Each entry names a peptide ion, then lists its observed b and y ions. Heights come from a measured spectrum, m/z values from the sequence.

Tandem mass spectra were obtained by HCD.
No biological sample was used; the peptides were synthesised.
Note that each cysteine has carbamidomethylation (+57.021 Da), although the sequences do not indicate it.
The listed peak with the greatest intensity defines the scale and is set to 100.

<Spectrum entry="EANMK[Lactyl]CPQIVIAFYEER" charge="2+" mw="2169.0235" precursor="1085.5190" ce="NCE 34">
<mz_array>175.1190 201.0870 304.1616 315.1299 433.2041 446.1704 596.2675 646.2865 743.3359 814.3730 927.4570 1026.5255 1139.6095 1267.6681 1364.7208</mz_array>
<intensity_array>11 2 7 19 4 5 9 7 10 20 18 26 10 5 100</intensity_array>
<assignment>"y1" "b2" "y2" "b3" "y3" "b4" "y4" "b5" "y5" "y6" "y7" "y8" "y9" "y10" "y11"</assignment>
</Spectrum>

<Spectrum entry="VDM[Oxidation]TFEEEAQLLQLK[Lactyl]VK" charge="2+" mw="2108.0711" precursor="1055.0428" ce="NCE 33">
<mz_array>147.1128 215.1026 246.1812 362.1380 446.2973 463.1857 559.3813 687.4399 800.5240 913.6081 1041.6666 1112.7037 1241.7463 1370.7889 1499.8315</mz_array>
<intensity_array>42 20 19 28 100 20 44 79 44 29 29 55 42 37 38</intensity_array>
<assignment>"y1" "b2" "y2" "b3" "y3" "b4" "y4" "y5" "y6" "y7" "y8" "y9" "y10" "y11" "y12"</assignment>
</Spectrum>

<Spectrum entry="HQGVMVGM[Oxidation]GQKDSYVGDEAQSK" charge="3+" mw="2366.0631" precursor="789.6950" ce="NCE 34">
<mz_array>147.1128 234.1448 266.1248 323.1462 362.2034 422.2146 433.2405 553.2551 562.2831 642.7948 652.3235 663.8123 677.3101 734.3315 756.3522 833.4000 856.3804 858.3807 903.4009 996.4633 1041.4604 1051.4801 1083.4952 1198.5222 1326.6172 1511.6973</mz_array>
<intensity_array>16 77 100 12 24 41 43 35 42 8 41 8 17 85 7 42 14 8 10 23 16 14 50 46 23 9</intensity_array>
<assignment>"y1" "y2" "b2" "b3" "y3" "b4" "y4" "b5" "y5" "b12^2+" "b6" "y12^2+" "y6" "y7" "y14^2+" "y8" "b8" "y16^2+" "b17^2+" "y9" "b10" "y20^2+" "y10" "y11" "y12" "y14"</assignment>
</Spectrum>

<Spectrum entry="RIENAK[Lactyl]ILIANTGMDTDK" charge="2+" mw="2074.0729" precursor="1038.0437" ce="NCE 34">
<mz_array>147.1128 262.1397 270.1924 363.1874 399.2350 478.2144 584.3151 609.2549 666.2763 767.3240 784.4312 881.3669 897.5153 952.4041 1010.5993 1065.4882 1123.6833 1178.5721 1194.7205 1308.7634</mz_array>
<intensity_array>81 55 12 100 29 80 16 22 52 43 50 28 86 70 67 22 80 21 52 25</intensity_array>
<assignment>"y1" "y2" "b2" "y3" "b3" "y4" "b5" "y5" "y6" "y7" "b6" "y8" "b7" "y9" "b8" "y10" "b9" "y11" "b10" "b11"</assignment>
</Spectrum>